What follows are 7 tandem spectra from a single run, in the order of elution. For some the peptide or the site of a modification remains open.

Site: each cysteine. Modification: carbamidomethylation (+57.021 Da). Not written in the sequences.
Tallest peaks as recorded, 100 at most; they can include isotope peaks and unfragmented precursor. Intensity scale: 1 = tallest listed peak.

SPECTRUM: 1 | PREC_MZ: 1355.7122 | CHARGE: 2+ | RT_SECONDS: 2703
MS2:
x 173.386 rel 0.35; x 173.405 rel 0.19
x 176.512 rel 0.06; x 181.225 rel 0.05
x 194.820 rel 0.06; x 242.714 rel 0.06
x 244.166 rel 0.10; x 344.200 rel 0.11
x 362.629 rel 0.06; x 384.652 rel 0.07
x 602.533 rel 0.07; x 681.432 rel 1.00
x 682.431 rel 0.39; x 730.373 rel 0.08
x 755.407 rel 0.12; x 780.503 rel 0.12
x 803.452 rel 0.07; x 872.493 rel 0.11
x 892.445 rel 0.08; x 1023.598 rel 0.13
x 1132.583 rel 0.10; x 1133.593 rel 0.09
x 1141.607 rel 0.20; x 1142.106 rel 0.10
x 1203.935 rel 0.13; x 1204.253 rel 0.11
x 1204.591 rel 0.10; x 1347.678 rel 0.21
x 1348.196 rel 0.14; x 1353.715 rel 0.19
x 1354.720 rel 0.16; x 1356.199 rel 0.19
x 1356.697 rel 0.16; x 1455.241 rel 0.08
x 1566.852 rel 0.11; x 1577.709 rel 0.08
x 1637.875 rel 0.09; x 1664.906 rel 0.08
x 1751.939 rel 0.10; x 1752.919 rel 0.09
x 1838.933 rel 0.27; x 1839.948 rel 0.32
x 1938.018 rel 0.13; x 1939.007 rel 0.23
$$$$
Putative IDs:
1) TLAGSPFVVSNANVNTN[Deamidated]GWVPINLPK (confidence 80%)
2) TLAGSPFVVSNANVN[Deamidated]TNGWVPINLPK (confidence 5%)
Same sequence; the site is what is uncertain.
Protein: Bacterial membrane protein YfhO (FEAC_03120, A0A0D8FXK0)
Annotated peaks, assuming the first:
244.166 → y2
344.200 → PFV internal
681.432 → y6
682.431 → y6 iso1
755.407 → b8-18
780.503 → y7
872.493 → b9
1023.598 → y9
1132.583 → y21-17^2
1353.715 → y12
1354.720 → y12 iso1
1566.852 → y14
1637.875 → y15
1751.939 → y16
1838.933 → y17
1839.948 → y17 iso1
1938.018 → y18
1939.007 → y18 iso1

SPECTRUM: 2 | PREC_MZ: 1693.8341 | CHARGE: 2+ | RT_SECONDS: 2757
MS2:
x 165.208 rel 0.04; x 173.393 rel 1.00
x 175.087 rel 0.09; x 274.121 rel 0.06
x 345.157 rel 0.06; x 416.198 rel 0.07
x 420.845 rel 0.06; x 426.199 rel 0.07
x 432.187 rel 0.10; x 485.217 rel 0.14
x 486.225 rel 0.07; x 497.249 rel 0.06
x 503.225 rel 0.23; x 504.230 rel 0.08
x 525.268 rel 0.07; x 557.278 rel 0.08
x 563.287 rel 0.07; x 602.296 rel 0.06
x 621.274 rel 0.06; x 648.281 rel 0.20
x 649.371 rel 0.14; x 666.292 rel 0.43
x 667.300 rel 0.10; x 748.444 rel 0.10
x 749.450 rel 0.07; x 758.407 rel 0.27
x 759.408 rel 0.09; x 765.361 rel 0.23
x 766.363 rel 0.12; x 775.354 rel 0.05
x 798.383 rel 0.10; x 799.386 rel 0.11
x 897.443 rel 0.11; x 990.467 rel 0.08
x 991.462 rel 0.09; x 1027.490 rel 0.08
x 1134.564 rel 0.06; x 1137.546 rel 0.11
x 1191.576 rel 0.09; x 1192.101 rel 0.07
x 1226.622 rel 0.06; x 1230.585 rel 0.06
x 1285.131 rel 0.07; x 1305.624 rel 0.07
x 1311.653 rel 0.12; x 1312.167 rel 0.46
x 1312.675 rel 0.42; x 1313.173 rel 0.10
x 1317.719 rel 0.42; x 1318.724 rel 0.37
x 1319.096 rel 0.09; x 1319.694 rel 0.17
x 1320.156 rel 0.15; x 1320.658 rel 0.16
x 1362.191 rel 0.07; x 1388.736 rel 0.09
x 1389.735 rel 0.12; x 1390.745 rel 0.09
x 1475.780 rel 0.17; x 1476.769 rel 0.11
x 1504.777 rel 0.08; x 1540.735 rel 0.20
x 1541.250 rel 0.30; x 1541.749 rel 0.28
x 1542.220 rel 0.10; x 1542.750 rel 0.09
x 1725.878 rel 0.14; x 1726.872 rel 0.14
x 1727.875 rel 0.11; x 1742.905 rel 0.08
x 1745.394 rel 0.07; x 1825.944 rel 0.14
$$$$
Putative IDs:
1) SAW[Oxidation]AAYVPGAFPDNVVSYSAPNASTVVFQLNK (confidence 25%)
Annotated peaks:
345.157 → AW[Oxidation]A internal
426.199 → PDNV internal
432.187 → b4
485.217 → b5-18
503.225 → b5
504.230 → b5 iso1
525.268 → PDNVV internal
648.281 → b6-18
649.371 → y5
666.292 → b6
667.300 → b6 iso1
748.444 → y6
749.450 → y6 iso1
765.361 → b7
766.363 → b7 iso1
990.467 → b10
991.462 → b10 iso1
1137.546 → b11
1311.653 → y25^2
1317.719 → y12
1318.724 → y12 iso1
1388.736 → y13
1389.735 → y13 iso1
1390.745 → y13 iso2
1475.780 → y14
1504.777 → y29-18^2
1725.878 → y16
1726.872 → y16 iso1
1727.875 → y16 iso2

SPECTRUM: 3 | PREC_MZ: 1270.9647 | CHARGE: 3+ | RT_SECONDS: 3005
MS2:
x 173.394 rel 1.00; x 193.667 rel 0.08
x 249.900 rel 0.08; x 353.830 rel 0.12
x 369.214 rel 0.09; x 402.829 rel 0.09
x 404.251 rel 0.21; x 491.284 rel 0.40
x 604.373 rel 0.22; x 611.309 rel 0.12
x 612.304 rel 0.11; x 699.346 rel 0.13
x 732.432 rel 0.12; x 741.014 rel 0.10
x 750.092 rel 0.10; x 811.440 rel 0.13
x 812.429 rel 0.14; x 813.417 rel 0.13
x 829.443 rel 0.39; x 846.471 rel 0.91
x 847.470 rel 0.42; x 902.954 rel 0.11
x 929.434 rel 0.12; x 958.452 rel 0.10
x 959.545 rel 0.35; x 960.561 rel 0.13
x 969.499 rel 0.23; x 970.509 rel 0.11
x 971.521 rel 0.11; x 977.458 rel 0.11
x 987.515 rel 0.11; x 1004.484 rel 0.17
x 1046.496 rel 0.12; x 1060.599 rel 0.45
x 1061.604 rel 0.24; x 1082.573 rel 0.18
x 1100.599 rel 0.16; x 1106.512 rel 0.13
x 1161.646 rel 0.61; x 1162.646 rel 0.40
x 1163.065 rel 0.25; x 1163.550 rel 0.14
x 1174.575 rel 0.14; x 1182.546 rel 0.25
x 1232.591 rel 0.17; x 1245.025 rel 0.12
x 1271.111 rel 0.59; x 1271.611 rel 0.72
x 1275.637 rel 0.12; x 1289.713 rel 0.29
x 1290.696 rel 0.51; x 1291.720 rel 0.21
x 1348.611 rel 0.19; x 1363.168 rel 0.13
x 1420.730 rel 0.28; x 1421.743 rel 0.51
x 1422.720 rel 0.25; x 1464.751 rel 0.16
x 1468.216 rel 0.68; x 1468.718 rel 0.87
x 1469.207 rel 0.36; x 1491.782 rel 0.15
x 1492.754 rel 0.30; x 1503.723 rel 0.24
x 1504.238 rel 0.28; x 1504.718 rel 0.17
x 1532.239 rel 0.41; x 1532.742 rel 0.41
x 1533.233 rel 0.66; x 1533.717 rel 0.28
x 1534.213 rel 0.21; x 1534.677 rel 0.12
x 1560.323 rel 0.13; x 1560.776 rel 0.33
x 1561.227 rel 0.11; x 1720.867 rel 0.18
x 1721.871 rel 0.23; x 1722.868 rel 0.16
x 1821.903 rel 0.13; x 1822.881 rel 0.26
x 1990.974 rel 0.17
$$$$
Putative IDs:
1) SLSVNTNISAIEAYNNLNATNNAMQ[Deamidated]TTINQLSSGLK (confidence 55%)
2) SLSVNTNISAIEAYNNLNATN[Deamidated]NAMQTTINQLSSGLK (confidence 15%)
3) SLSVNTNISAIEAYNNLNATNN[Deamidated]AMQTTINQLSSGLK (confidence 15%)
Same sequence; the site is what is uncertain.
Protein: Flagellin (hag, A0A0D8FYD3)
Annotated peaks, assuming the first:
369.214 → b4-18
404.251 → y4
491.284 → y5
604.373 → y6
699.346 → b7-17
732.432 → y7
811.440 → b8-18
812.429 → b8-17
829.443 → b8
846.471 → y8
847.470 → y8 iso1
902.954 → y17-17^2
959.545 → y9
969.499 → b10-18
970.509 → b10-18 iso1
987.515 → b10
1060.599 → y10
1061.604 → y10 iso1
1082.573 → b11-18
1100.599 → b11
1161.646 → y11
1162.646 → y11 iso1
1174.575 → y22^2
1290.696 → y12
1421.743 → y13
1492.754 → y14
1560.776 → b15-17
1720.867 → y16
1721.871 → y16 iso1
1722.868 → y16 iso2
1821.903 → y17

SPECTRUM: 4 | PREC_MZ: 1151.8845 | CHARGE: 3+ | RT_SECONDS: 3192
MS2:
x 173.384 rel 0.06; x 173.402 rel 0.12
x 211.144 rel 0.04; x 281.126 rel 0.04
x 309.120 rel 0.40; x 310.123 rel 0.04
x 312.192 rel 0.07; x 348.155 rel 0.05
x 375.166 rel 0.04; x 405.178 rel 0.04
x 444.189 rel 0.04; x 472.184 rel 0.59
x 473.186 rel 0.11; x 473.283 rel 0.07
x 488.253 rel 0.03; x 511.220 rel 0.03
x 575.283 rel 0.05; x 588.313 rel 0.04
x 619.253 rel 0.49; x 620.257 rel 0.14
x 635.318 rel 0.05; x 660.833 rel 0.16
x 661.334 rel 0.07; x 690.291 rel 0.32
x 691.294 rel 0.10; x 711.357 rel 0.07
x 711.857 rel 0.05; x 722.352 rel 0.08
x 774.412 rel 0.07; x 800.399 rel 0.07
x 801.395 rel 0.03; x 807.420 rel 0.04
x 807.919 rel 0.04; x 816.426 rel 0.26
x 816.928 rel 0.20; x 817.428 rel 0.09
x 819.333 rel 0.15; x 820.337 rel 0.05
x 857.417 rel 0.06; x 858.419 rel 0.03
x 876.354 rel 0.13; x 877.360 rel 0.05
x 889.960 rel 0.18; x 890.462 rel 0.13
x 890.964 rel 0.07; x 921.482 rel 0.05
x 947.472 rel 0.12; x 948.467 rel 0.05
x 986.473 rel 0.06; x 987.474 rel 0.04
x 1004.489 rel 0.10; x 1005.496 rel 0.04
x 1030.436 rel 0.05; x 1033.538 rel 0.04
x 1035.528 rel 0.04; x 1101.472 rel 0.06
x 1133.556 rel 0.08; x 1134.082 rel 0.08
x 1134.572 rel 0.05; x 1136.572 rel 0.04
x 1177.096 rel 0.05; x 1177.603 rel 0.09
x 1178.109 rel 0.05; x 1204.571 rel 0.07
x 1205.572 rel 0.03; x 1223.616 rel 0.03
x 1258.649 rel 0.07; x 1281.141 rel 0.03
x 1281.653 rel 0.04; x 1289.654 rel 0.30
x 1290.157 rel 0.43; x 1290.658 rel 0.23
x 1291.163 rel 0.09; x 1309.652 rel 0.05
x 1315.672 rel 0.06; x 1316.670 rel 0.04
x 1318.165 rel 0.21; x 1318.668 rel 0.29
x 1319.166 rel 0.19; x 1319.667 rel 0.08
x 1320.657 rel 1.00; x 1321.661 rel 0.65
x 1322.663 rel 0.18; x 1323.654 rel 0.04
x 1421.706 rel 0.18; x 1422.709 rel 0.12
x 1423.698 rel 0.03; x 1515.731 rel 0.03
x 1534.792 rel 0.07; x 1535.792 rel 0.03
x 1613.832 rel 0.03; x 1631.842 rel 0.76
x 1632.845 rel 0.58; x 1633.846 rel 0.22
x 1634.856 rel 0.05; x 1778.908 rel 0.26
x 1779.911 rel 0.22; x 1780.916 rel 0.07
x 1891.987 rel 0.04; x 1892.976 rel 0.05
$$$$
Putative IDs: not identified

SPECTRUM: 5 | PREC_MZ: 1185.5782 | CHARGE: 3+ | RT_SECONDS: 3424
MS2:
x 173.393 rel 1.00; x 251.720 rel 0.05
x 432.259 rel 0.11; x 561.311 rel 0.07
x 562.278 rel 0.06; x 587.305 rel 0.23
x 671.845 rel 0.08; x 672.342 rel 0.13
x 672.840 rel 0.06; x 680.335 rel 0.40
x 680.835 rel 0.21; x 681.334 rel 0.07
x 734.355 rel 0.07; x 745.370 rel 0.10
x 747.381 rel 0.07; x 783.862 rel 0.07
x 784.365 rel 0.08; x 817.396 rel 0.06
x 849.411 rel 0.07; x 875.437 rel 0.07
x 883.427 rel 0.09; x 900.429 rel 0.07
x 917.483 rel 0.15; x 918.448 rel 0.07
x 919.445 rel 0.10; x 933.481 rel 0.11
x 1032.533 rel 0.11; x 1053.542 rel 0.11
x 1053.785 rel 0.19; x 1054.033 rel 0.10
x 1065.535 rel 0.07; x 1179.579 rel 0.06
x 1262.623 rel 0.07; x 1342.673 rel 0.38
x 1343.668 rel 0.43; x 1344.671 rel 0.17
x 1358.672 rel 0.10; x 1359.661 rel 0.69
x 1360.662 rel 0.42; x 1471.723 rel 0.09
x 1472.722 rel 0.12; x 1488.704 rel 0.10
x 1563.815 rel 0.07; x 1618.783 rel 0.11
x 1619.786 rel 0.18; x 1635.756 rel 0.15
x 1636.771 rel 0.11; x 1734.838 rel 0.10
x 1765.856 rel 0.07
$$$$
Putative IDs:
1) LFNMVETTILDGTQW[Oxidation]AVFEPN[Deamidated]DVGLWEGVTR (confidence 75%)
2) LFNMVETTILDGTQWAVFEP[Oxidation]N[Deamidated]DVGLWEGVTR (confidence 10%)
Same sequence; the site is what is uncertain.
Protein: Phage tail sheath protein (FEAC_28460, A0A0D8FR14)
Annotated peaks, assuming the first:
432.259 → y4
561.311 → y5
587.305 → b5-18
672.342 → y12^2
672.840 → y12^2 iso1
734.355 → b6
747.381 → y6
817.396 → b7-18
917.483 → y8
918.448 → b8-18
919.445 → b8-17
1032.533 → b9-17
1179.579 → prec-18^3
1343.668 → y12
1344.671 → y12 iso1
1472.722 → y13
1619.786 → y14
1765.856 → b15

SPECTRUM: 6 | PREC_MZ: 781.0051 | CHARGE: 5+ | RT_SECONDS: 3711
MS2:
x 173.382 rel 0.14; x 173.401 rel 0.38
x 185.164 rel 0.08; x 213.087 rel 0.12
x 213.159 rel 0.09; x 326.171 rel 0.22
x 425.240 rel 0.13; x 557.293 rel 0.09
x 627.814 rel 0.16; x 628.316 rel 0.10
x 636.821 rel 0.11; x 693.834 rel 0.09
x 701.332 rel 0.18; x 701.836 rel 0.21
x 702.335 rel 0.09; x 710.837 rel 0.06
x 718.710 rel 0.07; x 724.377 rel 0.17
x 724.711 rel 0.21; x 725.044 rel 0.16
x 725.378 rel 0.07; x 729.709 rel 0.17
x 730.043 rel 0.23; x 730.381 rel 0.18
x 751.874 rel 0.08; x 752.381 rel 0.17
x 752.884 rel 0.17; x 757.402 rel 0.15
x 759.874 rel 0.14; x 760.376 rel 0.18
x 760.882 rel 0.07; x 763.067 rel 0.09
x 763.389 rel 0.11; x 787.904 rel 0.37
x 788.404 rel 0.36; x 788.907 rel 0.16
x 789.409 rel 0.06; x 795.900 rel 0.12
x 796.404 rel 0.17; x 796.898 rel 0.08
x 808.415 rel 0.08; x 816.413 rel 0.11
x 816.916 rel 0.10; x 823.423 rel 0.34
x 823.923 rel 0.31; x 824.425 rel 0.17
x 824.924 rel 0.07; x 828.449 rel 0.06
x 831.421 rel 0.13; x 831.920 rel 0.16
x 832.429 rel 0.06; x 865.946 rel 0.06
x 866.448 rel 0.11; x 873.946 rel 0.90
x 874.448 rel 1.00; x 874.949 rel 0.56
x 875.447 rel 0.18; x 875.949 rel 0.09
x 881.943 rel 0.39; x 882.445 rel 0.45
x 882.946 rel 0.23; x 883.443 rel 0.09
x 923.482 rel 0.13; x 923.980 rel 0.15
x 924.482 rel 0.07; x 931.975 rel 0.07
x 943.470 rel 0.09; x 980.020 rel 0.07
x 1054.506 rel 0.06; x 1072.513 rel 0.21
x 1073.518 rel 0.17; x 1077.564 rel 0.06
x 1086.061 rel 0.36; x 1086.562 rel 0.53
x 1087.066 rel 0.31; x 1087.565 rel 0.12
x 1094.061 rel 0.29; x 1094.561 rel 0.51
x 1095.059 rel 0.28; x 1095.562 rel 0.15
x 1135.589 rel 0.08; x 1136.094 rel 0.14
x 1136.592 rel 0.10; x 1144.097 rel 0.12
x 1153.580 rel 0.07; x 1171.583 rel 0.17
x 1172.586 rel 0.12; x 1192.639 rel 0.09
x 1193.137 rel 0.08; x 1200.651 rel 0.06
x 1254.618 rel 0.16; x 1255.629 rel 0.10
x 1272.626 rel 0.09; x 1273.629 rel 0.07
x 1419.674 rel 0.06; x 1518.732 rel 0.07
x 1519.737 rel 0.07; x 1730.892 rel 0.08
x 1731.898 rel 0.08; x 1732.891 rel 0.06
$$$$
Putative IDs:
1) TGIN[Deamidated]GLSIADEVTM[Oxidation]VIVPDLVTAATRPDGTIDLAMWK (confidence 95%)
Mods: deamidation on N4 and oxidation on M14 | Protein: Phage tail sheath protein (FEAC_28460, A0A0D8FR14)
Annotated peaks:
185.164 → VI-28 internal
213.087 → PD internal
213.159 → VI internal
326.171 → PDL internal
425.240 → IVPD internal
557.293 → b6
724.377 → y20^3
724.711 → y20^3 iso1
725.044 → y20^3 iso2
725.378 → y20^3 iso3
752.381 → y13^2
752.884 → y13^2 iso1
757.402 → b8
763.389 → y6
787.904 → y14^2
788.404 → y14^2 iso1
788.907 → y14^2 iso2
789.409 → y14^2 iso3
823.423 → y15^2
823.923 → y15^2 iso1
824.425 → y15^2 iso2
824.924 → y15^2 iso3
828.449 → b9
873.946 → y16^2
874.448 → y16^2 iso1
874.949 → y16^2 iso2
875.447 → y16^2 iso3
923.482 → y17^2
923.980 → y17^2 iso1
924.482 → y17^2 iso2
943.470 → b10
980.020 → y18^2
1054.506 → b11-18
1072.513 → b11
1073.518 → b11 iso1
1086.061 → y20^2
1086.562 → y30^3
1135.589 → y21^2
1136.094 → y21^2 iso1
1136.592 → y21^2 iso2
1153.580 → b12-18
1171.583 → b12
1172.586 → b12 iso1
1254.618 → b13-18
1255.629 → b13-18 iso1
1272.626 → b13
1273.629 → b13 iso1
1419.674 → b14
1518.732 → b15
1519.737 → b15 iso1
1730.892 → b17
1731.898 → b17 iso1
1732.891 → b17 iso2

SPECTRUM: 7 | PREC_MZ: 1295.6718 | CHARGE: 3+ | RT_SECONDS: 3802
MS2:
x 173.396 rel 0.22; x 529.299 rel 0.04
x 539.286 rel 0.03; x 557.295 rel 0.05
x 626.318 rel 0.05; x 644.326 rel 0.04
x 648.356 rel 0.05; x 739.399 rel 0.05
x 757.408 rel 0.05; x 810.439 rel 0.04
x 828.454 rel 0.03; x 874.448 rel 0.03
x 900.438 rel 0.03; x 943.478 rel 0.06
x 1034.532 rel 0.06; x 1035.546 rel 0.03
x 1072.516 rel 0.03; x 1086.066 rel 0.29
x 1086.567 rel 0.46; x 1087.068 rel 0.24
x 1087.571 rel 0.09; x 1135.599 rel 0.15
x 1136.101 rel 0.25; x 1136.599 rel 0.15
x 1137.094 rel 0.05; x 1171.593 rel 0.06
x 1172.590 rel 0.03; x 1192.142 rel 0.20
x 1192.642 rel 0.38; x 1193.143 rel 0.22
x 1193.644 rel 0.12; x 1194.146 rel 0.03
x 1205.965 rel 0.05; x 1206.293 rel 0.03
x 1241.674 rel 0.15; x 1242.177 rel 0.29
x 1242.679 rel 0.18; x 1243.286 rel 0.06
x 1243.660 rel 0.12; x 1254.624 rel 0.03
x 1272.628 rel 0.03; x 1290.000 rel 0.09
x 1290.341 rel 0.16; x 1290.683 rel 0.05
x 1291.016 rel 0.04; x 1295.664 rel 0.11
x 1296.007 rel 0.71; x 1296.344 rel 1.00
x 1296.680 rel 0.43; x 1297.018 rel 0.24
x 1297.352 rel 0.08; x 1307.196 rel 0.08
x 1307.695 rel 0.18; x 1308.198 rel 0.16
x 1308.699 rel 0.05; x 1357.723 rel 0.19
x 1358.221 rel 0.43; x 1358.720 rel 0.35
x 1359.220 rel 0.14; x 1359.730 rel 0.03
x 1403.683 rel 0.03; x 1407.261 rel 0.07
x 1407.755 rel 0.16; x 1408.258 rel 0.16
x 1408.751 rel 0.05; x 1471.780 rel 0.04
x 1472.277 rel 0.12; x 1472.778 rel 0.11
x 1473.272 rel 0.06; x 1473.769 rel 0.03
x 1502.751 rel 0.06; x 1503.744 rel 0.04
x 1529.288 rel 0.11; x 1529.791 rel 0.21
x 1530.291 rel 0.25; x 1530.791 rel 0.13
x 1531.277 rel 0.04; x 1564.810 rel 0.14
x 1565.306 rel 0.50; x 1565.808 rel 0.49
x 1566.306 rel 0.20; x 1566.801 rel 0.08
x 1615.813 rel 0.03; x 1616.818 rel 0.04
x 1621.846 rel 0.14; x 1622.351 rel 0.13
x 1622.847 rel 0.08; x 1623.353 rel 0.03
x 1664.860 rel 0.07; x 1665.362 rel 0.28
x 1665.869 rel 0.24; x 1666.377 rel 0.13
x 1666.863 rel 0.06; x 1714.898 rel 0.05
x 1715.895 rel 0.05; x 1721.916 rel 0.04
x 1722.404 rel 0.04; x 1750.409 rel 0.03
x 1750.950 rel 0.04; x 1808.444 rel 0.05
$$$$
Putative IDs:
1) TGIN[Deamidated]GLSIADEVTMVIVPDLVTAATRPDGTIDLAMWK (confidence 95%)
Mods: deamidation on N4 | Protein: Phage tail sheath protein (FEAC_28460, A0A0D8FR14)
Annotated peaks:
529.299 → a6
539.286 → b6-18
557.295 → b6
626.318 → b7-18
644.326 → b7
648.356 → y5
739.399 → b8-18
757.408 → b8
810.439 → b9-18
828.454 → b9
943.478 → b10
1034.532 → y9
1072.516 → b11
1086.066 → y20^2
1086.567 → y20^2 iso1
1087.068 → y20^2 iso2
1087.571 → y20^2 iso3
1135.599 → y21^2
1136.101 → y21^2 iso1
1136.599 → y21^2 iso2
1137.094 → y21^2 iso3
1171.593 → b12
1172.590 → b12 iso1
1192.142 → y22^2
1192.642 → y22^2 iso1
1193.143 → y22^2 iso2
1193.644 → y22^2 iso3
1241.674 → y23^2
1242.177 → y23^2 iso1
1242.679 → y23^2 iso2
1254.624 → b13-18
1272.628 → b13
1290.000 → prec-17^3
1290.341 → prec-17^3 iso1
1290.683 → prec-17^3 iso2
1291.016 → prec-17^3 iso3
1307.196 → y24^2
1307.695 → y24^2 iso1
1308.198 → y24^2 iso2
1308.699 → y24^2 iso3
1357.723 → y25^2
1358.221 → y25^2 iso1
1358.720 → y25^2 iso2
1359.220 → y25^2 iso3
1403.683 → b14
1407.261 → y26^2
1407.755 → y26^2 iso1
1408.258 → y26^2 iso2
1408.751 → y26^2 iso3
1471.780 → y27^2
1472.277 → y27^2 iso1
1472.778 → y27^2 iso2
1473.272 → y27^2 iso3
1502.751 → b15
1503.744 → b15 iso1
1529.288 → y28^2
1529.791 → y28^2 iso1
1530.291 → y28^2 iso2
1530.791 → y28^2 iso3
1564.810 → y29^2
1565.306 → y29^2 iso1
1565.808 → y29^2 iso2
1566.306 → y29^2 iso3
1615.813 → b16
1616.818 → b16 iso1
1664.860 → y31^2
1714.898 → b17
1715.895 → b17 iso1

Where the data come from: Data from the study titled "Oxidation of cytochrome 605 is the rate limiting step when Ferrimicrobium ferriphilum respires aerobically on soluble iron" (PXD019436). The sample comes from Ferrimicrobium acidiphilum DSM 19497. Experimental condition: run type: fraction series; strain: DSM 19497; material: cells; fraction: basic reverse phase fraction 03. Proteins were subjected to digestion with trypsin. Fragmentation by HCD; spectra measured on Orbitrap Fusion.